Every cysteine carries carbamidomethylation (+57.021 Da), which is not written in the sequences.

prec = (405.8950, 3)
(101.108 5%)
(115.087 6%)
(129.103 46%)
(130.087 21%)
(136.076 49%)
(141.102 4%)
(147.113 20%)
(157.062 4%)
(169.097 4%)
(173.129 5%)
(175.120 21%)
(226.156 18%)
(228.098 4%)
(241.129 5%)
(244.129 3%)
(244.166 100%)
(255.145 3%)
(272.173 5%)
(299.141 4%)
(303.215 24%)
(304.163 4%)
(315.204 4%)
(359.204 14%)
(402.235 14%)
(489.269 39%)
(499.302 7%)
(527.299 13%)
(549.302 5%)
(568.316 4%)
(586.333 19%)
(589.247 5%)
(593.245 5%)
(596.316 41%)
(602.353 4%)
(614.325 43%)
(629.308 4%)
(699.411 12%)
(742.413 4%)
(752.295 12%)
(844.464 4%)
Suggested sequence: TTRPASISSAPK (prob. 99%)
Elemental formula: C51H90N16O18
Theoretical neutral mass: 1214.6619 Da
Precursor mass error: +1.0 ppm
Intensity explained: 70%
Protein match: ELK domain-containing protein (NCU04826, Q7S6K9)
Position in protein: 147-158
Neutral mass: 1214.663 Da
Residues the ladder does not order: T1-R3, P4-A5
Identified fragments:
immonium K: 101.11
y1-H2O: 129.10
y1-NH3: 130.09
int. PA-CO: 141.10
y1: 147.11
int. PA: 169.10
y2-H2O: 226.16
y2: 244.17
b5-H2O^2: 255.15
y3: 315.20
b3: 359.20
y4: 402.24
y5: 489.27
a5: 499.30
b5: 527.30
y11-NH3^2: 549.30
a6: 586.33
b6-H2O: 596.32
y6: 602.35
b6: 614.33
y8-H2O: 742.41

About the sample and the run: The biological material was derived from Neurospora crassa. Conditions of this sample: strain: FGSC 2489; genotype: wild type; medium: Vogel's salts, pre-grown on 2% sucrose; treatment: cellobiose; dose: 0.5%; time: 2 minute. The peptides come from proteins digested with trypsin. Acquisition instrument: Q Exactive.